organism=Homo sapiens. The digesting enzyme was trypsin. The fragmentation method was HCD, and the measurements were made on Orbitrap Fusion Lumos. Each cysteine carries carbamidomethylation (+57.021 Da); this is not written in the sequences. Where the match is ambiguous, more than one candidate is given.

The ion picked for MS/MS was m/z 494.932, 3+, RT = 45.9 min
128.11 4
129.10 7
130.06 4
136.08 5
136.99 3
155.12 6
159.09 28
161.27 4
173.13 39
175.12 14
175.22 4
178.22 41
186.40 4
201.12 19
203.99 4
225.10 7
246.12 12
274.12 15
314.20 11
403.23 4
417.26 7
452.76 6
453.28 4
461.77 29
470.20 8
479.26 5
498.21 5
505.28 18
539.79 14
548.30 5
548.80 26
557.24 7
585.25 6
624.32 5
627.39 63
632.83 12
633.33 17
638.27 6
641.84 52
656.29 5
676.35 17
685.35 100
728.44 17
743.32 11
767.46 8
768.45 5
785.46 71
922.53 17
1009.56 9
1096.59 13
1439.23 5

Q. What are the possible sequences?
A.
1. LSWSSHGTPLK[+114.0429]R (99%)

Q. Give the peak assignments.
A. 159.09 (immonium W), 173.13 (a2+), 175.12 (y1+), 201.12 (b2+), 225.10 (SH internal), 246.12 (SW-CO internal), 274.12 (SW internal), 314.20 (y4++), 417.26 (y2+), 452.76 (y7-H2O++), 461.77 (y7++), 498.21 (WSSH internal), 505.28 (y8++), 539.79 (y9-H2O++), 548.80 (y9++), 627.39 (y4+), 632.83 (y10-H2O++), 633.33 (y10-NH3++), 641.84 (y10++), 676.35 (y11-H2O++), 685.35 (y11++), 728.44 (y5+), 767.46 (y6-H2O+), 785.46 (y6+), 922.53 (y7+), 1009.56 (y8+), 1096.59 (y9+)

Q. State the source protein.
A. Ubiquitin carboxyl-terminal hydrolase 30 (USP30, Q70CQ3), residues 328 to 339.